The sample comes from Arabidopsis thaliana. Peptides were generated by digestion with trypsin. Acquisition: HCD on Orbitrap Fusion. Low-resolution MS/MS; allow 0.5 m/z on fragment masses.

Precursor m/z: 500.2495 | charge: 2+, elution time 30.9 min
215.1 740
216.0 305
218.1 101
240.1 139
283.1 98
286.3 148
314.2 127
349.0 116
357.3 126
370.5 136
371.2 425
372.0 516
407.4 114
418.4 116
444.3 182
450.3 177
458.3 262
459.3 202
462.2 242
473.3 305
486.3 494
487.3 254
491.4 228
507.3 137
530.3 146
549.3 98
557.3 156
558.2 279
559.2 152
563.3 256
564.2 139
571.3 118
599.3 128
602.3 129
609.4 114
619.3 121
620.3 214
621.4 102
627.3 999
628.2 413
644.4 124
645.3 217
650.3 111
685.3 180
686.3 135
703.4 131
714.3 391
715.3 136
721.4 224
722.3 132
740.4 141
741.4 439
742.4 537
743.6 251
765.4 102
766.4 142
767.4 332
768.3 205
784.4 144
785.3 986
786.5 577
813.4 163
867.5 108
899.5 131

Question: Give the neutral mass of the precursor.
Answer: A neutral mass of 998.484 Da follows from (m/z − 1.00728) × 2.

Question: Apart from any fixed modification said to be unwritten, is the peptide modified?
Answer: Yes, namely oxidation on M10.

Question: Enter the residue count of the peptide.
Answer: The peptide has 10 residues.

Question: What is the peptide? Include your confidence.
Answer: TIASPGHGIM[Oxidation] [near certain]

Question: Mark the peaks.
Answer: {"627.3": "y6+", "785.3": "y8+", "215.1": "b2+", "786.5": "y8+ M+1", "628.2": "y6+ M+1", "714.3": "y7+", "473.3": "y4+", "491.4": "parent-H2O++", "721.4": "b8+", "530.3": "y5+", "715.3": "y7+ M+1", "722.3": "b8+ M+1", "703.4": "b8-H2O+", "314.2": "y6++"}